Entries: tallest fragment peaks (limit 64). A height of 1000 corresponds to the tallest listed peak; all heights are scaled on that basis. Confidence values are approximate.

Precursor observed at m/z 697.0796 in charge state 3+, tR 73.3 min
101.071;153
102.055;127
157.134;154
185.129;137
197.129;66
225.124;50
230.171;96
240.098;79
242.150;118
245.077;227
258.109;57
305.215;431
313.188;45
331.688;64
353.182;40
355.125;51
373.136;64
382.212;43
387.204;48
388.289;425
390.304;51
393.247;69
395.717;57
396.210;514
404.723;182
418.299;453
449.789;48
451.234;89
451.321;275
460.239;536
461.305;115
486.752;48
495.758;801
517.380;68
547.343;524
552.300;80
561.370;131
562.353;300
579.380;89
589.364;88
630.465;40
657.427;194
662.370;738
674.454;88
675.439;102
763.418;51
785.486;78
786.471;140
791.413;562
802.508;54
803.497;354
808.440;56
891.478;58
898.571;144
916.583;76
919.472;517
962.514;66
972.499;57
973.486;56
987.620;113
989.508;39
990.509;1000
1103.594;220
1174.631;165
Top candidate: unassigned

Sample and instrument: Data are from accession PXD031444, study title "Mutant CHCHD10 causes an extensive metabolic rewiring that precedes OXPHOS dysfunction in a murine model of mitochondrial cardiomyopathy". Sample: Mus musculus. Conditions of this sample: material: heart. The protease here was trypsin. Fragmentation by HCD; spectra measured on Orbitrap Fusion Lumos.